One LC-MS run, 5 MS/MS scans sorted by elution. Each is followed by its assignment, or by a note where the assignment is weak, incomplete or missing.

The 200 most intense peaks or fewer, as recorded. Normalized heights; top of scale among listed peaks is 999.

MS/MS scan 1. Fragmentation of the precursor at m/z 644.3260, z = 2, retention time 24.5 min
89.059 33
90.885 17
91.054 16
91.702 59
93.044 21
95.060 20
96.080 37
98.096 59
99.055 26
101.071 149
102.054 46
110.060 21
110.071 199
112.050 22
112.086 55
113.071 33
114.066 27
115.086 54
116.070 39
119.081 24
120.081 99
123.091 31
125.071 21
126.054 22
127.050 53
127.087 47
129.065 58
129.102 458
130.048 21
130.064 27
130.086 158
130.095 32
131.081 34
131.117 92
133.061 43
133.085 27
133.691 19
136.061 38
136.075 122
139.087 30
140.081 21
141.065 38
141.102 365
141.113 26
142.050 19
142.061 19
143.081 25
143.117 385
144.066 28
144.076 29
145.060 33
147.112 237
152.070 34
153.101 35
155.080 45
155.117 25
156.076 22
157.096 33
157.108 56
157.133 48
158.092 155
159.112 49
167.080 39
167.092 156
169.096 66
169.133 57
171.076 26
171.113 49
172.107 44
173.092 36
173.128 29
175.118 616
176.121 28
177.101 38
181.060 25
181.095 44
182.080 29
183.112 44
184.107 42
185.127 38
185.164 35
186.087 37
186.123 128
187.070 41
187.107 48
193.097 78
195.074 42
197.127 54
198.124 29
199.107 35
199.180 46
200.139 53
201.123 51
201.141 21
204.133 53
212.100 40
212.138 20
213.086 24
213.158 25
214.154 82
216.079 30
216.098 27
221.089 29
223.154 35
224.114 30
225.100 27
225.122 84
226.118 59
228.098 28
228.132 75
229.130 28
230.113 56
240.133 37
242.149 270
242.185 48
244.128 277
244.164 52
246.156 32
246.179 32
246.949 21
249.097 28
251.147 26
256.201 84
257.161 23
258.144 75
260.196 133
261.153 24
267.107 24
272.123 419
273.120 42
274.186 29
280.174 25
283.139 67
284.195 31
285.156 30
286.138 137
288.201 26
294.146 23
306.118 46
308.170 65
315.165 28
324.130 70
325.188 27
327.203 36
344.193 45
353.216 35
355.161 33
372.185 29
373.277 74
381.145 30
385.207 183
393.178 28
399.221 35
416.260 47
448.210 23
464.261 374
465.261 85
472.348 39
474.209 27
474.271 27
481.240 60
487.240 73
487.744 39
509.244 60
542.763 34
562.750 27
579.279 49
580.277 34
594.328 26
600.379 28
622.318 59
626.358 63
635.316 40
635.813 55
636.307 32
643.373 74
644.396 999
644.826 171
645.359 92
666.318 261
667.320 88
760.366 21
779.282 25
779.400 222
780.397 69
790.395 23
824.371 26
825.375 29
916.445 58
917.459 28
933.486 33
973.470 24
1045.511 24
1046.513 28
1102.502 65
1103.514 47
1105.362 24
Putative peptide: KGEH(cam)LSDAFAR
Confidence: 45%
Lower-ranked matches: (cam)-KGEHLSDAFAR - 25%; something unlisted - 30%
These differ only in where the modification sits.
Peak identities for the leading candidate:
102.054	imm. E
110.071	imm. H
112.086	imm. R-NH3
120.081	imm. F
157.108	y1-H2O
158.092	y1-NH3
169.096	b2-NH3
175.118	y1
176.121	y1 isotope
186.123	b2
229.130	y2-NH3
246.156	y2
315.165	b3
448.210	b8²⁺
464.261	y4
465.261	y4 isotope
487.240	y8²⁺
487.744	y8²⁺ isotope
509.244	b4
542.763	y9-H2O²⁺
579.279	y5
580.277	y5 isotope
622.318	b5
635.316	p-H2O²⁺
635.813	p-NH3²⁺
666.318	y6
667.320	y6 isotope
779.400	y7
780.397	y7 isotope
973.470	y8

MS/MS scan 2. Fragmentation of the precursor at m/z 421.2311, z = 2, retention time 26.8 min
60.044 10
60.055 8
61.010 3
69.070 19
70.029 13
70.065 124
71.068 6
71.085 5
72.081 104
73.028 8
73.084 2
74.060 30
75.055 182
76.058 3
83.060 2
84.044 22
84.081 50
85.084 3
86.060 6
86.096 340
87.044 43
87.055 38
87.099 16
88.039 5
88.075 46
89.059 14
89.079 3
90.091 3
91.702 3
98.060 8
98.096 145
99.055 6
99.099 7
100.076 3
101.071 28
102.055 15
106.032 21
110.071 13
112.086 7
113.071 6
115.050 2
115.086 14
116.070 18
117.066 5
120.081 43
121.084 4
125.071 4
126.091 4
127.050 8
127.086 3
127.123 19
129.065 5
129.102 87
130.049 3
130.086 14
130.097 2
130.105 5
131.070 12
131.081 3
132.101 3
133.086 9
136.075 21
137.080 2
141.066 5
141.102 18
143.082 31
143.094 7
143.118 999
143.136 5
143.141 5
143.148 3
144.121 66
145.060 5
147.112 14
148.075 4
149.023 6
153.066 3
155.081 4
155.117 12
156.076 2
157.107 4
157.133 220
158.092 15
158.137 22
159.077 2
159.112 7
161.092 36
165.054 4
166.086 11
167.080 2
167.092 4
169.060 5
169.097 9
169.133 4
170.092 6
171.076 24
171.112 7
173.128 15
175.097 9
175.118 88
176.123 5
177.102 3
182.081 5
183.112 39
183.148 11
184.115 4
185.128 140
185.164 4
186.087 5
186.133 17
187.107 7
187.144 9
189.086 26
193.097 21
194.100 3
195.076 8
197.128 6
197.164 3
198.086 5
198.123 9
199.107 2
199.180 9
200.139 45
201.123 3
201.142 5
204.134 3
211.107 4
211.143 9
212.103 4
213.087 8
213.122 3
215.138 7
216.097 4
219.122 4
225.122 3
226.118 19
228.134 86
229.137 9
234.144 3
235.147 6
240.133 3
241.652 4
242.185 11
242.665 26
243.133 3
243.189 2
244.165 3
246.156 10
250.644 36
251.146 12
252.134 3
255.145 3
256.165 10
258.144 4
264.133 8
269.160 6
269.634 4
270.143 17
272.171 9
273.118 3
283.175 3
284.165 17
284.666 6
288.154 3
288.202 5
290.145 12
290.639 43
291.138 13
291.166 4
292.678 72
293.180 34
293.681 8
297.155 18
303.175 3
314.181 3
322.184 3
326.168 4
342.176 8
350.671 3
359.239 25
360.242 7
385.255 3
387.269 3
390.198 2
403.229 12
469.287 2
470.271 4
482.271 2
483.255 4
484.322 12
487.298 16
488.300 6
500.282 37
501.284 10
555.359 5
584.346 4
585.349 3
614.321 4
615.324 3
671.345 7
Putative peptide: (cam)-IGNPLDR
Confidence: 50%
Lower-ranked matches: something unlisted - 50%
Peak identities:
70.065	imm. P
71.068	imm. P isotope
86.096	imm. L/I
87.055	imm. N
87.099	imm. L/I isotope
88.039	imm. D
112.086	imm. R-NH3
143.118	a1
157.107	y1-H2O
158.092	y1-NH3
171.112	b1
175.118	y1
176.123	y1 isotope
183.148	int. PL-CO
200.139	a2
201.142	a2 isotope
211.143	int. PL
212.103	int. NP
228.134	b2
229.137	b2 isotope
250.644	y4²⁺
251.146	y4²⁺ isotope
273.118	y2-NH3
290.145	y2
314.181	a3
326.168	int. PLD
342.176	b3
403.229	y3
482.271	y4-H2O
483.255	y4-NH3
500.282	y4
501.284	y4 isotope
614.321	y5
615.324	y5 isotope
671.345	y6

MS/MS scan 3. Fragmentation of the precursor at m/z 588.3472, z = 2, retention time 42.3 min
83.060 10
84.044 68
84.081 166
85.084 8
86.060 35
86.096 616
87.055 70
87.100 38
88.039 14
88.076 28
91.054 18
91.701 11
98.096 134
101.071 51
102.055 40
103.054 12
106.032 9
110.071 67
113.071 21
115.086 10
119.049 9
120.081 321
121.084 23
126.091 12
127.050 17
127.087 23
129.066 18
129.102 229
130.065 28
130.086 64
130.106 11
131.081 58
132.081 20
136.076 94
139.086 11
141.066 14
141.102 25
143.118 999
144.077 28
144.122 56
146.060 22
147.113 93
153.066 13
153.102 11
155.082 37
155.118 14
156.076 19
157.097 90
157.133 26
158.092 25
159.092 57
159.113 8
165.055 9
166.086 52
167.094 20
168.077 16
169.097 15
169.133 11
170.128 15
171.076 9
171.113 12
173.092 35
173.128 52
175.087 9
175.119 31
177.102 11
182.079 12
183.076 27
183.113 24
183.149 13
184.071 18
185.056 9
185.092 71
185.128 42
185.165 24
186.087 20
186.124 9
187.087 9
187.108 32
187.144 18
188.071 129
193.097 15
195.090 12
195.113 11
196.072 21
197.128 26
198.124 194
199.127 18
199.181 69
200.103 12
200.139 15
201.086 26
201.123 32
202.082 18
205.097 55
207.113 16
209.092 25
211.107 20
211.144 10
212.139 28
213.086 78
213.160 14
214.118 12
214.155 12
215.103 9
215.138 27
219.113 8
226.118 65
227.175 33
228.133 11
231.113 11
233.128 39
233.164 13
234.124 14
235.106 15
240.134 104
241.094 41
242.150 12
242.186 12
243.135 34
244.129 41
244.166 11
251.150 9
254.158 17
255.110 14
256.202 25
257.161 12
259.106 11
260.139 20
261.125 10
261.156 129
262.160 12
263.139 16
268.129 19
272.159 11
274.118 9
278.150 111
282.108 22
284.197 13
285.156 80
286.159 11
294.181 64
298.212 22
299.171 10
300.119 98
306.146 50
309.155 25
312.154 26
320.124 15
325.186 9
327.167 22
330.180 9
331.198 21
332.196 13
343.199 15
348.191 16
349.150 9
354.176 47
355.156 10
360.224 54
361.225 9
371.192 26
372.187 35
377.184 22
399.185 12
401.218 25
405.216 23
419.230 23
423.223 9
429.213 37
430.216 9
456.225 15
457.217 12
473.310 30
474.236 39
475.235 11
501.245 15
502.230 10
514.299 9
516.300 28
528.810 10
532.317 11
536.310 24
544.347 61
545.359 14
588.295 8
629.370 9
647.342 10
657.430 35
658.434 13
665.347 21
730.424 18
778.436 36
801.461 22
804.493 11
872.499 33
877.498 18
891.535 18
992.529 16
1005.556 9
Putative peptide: (cam)-LNSFIALVNK
Confidence: 75%
Lower-ranked matches: something unlisted - 25%
Peak identities:
84.081	imm. K-NH3
85.084	imm. K-NH3 isotope
86.096	imm. L/I
87.055	imm. N
87.100	imm. L/I isotope
120.081	imm. F
121.084	imm. F isotope
129.102	y1-H2O
130.086	y1-NH3
130.106	y1-H2O isotope
143.118	a1
144.122	a1 isotope
147.113	y1
157.133	int. IA-CO
171.113	b1
184.071	int. NS-H2O
185.128	int. IA
185.165	int. LV-CO
186.124	int. VN-CO
202.082	int. NS
207.113	int. SF-CO
213.160	int. LV
214.118	int. VN
235.106	int. SF
244.129	y2-NH3
257.161	a2
261.156	y2
262.160	y2 isotope
268.129	b2-NH3
284.197	int. ALV
285.156	b2
286.159	b2 isotope
298.212	int. IAL
330.180	int. SFI-H2O
332.196	int. FIA
343.199	y3-NH3
348.191	int. SFI
349.150	int. NSF
354.176	b3-H2O
360.224	y3
361.225	y3 isotope
372.187	b3
419.230	int. SFIA
473.310	y4
501.245	b4-H2O
502.230	b4-NH3
544.347	y5
657.430	y6
658.434	y6 isotope
804.493	y7
891.535	y8

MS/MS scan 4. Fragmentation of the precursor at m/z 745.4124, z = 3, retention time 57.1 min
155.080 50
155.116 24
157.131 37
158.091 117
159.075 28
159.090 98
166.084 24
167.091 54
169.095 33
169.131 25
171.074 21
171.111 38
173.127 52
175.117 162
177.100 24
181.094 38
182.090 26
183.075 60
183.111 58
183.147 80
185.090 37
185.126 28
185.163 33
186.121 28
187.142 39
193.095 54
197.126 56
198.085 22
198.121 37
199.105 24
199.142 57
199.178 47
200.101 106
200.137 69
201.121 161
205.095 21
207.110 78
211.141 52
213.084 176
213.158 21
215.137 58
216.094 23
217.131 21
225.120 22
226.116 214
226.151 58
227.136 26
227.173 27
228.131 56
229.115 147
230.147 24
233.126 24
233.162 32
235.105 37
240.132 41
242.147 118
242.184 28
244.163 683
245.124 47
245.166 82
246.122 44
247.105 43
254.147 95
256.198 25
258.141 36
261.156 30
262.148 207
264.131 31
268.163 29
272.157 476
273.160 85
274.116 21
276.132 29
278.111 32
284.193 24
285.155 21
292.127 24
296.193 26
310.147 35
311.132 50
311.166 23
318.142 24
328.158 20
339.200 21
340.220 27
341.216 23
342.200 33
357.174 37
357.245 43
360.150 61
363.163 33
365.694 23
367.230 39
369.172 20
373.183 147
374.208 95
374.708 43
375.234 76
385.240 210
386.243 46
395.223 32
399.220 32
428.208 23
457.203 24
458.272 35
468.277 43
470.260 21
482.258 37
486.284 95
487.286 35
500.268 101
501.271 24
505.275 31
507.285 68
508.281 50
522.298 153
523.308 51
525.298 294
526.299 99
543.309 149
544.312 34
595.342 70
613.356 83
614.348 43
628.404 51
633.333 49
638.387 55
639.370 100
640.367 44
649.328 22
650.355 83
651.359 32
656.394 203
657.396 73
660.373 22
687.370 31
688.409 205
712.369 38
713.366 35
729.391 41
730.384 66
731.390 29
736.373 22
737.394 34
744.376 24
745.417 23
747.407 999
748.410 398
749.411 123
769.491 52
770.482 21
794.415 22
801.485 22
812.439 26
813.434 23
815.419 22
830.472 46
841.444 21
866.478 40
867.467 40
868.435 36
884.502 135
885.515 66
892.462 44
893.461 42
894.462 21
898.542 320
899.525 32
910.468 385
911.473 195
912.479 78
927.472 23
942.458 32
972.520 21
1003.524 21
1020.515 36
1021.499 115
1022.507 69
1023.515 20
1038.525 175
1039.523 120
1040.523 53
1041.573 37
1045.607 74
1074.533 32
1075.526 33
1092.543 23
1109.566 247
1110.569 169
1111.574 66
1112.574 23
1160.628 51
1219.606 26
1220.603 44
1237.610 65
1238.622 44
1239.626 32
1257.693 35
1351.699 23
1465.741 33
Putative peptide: (cam)-TLLTGLLDLQAQYPQFISR
Confidence: 70%
Lower-ranked matches: something unlisted - 30%
Peak identities:
158.091	y1-NH3
159.075	b1
171.111	int. GL
173.127	int. IS-CO
175.117	y1
183.111	int. IS-H2O
187.142	int. LT-CO
197.126	int. LT-H2O
198.121	int. PQ-CO
199.178	int. LL-CO
200.101	int. QA
201.121	int. IS
215.137	int. LT
226.116	int. PQ
227.173	int. LL
229.115	int. LD
233.162	int. FI-CO
242.147	int. LQ
244.163	a2
245.124	y2-NH3
245.166	a2 isotope
254.147	b2-H2O
261.156	int. FI
262.148	y2
264.131	int. QY-CO
272.157	b2
273.160	b2 isotope
276.132	int. QF
284.193	int. GLL
292.127	int. QY
328.158	int. QAQ
342.200	int. LLD
357.174	int. DLQ
357.245	a3
363.163	int. AQY
365.694	y6-NH3²⁺
367.230	b3-H2O
373.183	int. PQF
374.208	y6²⁺
374.708	y6²⁺ isotope
375.234	y3
385.240	b3
386.243	b3 isotope
399.220	int. GLLD
428.208	int. DLQA
468.277	b4-H2O
470.260	int. LDLQ
486.284	b4
487.286	b4 isotope
505.275	y4-NH3
522.298	y4
525.298	b5-H2O
526.299	b5-H2O isotope
543.309	b5
544.312	b5 isotope
633.333	y5-NH3
638.387	b6-H2O
650.355	y5
651.359	y5 isotope
656.394	b6
657.396	b6 isotope
729.391	y6-H2O
730.384	y6-NH3
731.390	y6-NH3 isotope
747.407	y6
748.410	y6 isotope
749.411	y6 2nd isotope
866.478	b8-H2O
884.502	b8
892.462	y7-H2O
893.461	y7-H2O isotope
894.462	y7-H2O 2nd isotope
910.468	y7
911.473	y7 isotope
912.479	y7 2nd isotope
1020.515	y8-H2O
1021.499	y8-NH3
1022.507	y8-NH3 isotope
1023.515	y8-NH3 2nd isotope
1038.525	y8
1039.523	y8 isotope
1040.523	y8 2nd isotope
1092.543	y9-NH3
1109.566	y9
1110.569	y9 isotope
1111.574	y9 2nd isotope
1112.574	y9 3rd isotope
1219.606	y10-H2O
1220.603	y10-NH3
1237.610	y10
1238.622	y10 isotope
1239.626	y10 2nd isotope
1465.741	y12

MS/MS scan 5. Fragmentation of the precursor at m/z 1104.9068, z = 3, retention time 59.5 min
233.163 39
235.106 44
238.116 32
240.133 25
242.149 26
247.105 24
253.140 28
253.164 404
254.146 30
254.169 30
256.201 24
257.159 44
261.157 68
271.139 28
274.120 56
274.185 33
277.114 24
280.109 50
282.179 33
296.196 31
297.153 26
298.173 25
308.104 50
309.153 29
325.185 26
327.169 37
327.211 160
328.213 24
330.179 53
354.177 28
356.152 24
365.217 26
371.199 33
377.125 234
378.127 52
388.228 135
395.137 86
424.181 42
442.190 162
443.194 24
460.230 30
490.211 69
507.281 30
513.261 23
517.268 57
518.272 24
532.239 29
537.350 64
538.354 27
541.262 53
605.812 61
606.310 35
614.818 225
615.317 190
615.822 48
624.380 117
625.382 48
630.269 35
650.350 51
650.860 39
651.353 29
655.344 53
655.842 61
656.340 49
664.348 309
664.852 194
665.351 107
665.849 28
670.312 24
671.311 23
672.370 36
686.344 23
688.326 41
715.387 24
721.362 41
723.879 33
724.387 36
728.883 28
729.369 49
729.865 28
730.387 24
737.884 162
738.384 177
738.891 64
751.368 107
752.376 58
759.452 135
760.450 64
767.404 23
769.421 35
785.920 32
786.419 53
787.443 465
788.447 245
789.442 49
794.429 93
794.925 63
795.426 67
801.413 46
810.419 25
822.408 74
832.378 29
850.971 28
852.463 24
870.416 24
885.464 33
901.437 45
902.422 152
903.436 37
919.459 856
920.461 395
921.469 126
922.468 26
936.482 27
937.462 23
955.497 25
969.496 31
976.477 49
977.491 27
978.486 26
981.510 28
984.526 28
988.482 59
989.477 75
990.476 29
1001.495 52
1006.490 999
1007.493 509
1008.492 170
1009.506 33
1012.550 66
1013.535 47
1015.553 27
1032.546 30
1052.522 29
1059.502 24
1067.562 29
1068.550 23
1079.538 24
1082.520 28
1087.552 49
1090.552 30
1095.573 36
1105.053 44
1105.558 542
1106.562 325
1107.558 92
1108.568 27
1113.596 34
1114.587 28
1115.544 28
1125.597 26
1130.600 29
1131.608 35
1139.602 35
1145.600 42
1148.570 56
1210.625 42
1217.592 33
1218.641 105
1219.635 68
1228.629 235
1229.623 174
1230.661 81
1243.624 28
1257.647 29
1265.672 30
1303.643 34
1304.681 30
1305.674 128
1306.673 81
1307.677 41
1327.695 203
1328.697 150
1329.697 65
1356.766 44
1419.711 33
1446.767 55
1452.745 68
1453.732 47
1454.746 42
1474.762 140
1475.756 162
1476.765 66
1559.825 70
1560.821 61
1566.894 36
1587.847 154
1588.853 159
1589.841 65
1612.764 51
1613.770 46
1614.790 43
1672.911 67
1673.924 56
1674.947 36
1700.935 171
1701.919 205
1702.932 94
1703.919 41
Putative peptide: (cam)-LRPLSYPQTDVFLIC(cam)FSLVSPASFENVR
Confidence: 65%
Lower-ranked matches: something unlisted - 35%
Peak identities:
233.163	int. FL-CO
235.106	int. FS
257.159	y2-NH3
261.157	int. FL
274.120	int. IC(cam)
274.185	y2
277.114	int. FE
280.109	int. C(cam)F-CO
298.173	int. PLS
308.104	int. C(cam)F
327.211	b2
328.213	b2 isotope
371.199	y3-NH3
377.125	int. C(cam)FS-H2O
378.127	int. C(cam)FS-H2O isotope
388.228	y3
395.137	int. C(cam)FS
442.190	int. PQTD
443.194	int. PQTD isotope
460.230	y8²⁺
517.268	y4
518.272	y4 isotope
532.239	int. PASFE
537.350	b4
538.354	b4 isotope
541.262	int. PQTDV
605.812	b10-H2O²⁺
606.310	b10-H2O²⁺ isotope
614.818	b10²⁺
615.317	b10²⁺ isotope
615.822	b10²⁺ 2nd isotope
624.380	b5
625.382	b5 isotope
655.344	b11-H2O²⁺
655.842	b11-NH3²⁺
656.340	b11-NH3²⁺ isotope
686.344	int. PLSYPQ
688.326	int. PQTDVF
728.883	b12-H2O²⁺
729.369	b12-NH3²⁺
729.865	b12-NH3²⁺ isotope
737.884	b12²⁺
738.384	b12²⁺ isotope
738.891	b12²⁺ 2nd isotope
751.368	y6
752.376	y6 isotope
759.452	a6
760.450	a6 isotope
785.920	b13-NH3²⁺
786.419	b13-NH3²⁺ isotope
787.443	b6
788.447	b6 isotope
794.429	b13²⁺
794.925	b13²⁺ isotope
795.426	b13²⁺ 2nd isotope
822.408	y7
850.971	b14²⁺
902.422	y8-NH3
919.459	y8
920.461	y8 isotope
921.469	y8 2nd isotope
922.468	y8 3rd isotope
988.482	y9-H2O
1006.490	y9
1007.493	y9 isotope
1008.492	y9 2nd isotope
1012.550	b8
1087.552	y10-H2O
1095.573	b18-H2O²⁺
1113.596	b9
1145.600	b19-NH3²⁺
1210.625	b10-H2O
1218.641	y11
1219.635	y11 isotope
1228.629	b10
1229.623	b10 isotope
1305.674	y12
1306.673	y12 isotope
1307.677	y12 2nd isotope
1327.695	b11
1328.697	b11 isotope
1329.697	b11 2nd isotope
1446.767	a12
1452.745	y13
1474.762	b12
1475.756	b12 isotope
1476.765	b12 2nd isotope
1587.847	b13
1588.853	b13 isotope
1612.764	y14
1613.770	y14 isotope
1700.935	b14

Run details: The sample: genotype: wild type. Protease for the digest: trypsin. The experiment used HCD for fragmentation.